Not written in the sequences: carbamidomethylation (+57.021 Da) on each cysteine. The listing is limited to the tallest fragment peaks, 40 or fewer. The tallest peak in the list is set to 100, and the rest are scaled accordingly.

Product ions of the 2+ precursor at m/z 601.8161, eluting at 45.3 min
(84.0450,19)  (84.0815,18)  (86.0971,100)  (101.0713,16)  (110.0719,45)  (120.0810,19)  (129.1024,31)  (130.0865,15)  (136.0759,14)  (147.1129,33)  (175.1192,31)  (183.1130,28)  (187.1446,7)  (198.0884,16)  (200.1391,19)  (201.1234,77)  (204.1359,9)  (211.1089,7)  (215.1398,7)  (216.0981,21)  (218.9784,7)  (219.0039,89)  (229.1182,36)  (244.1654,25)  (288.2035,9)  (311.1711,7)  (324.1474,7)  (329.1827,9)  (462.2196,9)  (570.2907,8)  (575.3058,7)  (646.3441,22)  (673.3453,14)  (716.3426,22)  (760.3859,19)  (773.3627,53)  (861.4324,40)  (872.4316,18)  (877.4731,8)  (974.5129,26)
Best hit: EVITNAIEADK
Assignment confidence: confident
Modified residues: none
Calculated mass: 1201.6190 Da
Precursor mass error: -1.2 ppm
Explained intensity: 55%
Bond coverage: 7 of 10
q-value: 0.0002
Protein: ALG-2 interacting protein X (ALiX, Q9VB05)
Protein's organism: Drosophila melanogaster
Observed mass: 1201.618 Da
Residues whose order the peaks leave open: E1-V2, E8-D10
Annotation:
Imm-E-H2O: 84.0450
Imm-K-NH3: 84.0815
Imm-L/I: 86.0971
y1-H2O+: 129.1024
y1-NH3+: 130.0865
y1+: 147.1129
int. IT-CO: 187.1446
int. TN-H2O: 198.0884
a2+: 201.1234
b2-H2O+: 211.1089
int. IT: 215.1398
int. TN: 216.0981
b2+: 229.1182
int. ITN-H2O: 311.1711
int. ITN: 329.1827
y4+: 462.2196
y5+: 575.3058
y6+: 646.3441
y7+: 760.3859
y8+: 861.4324
y9+: 974.5129

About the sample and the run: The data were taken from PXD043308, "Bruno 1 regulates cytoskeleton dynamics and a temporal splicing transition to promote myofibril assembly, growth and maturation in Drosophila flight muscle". The specimen is from Drosophila melanogaster. Conditions of this sample: material: flight muscle. The digestion used trypsin. Acquisition details: instrument Q Exactive HF, fragmentation HCD.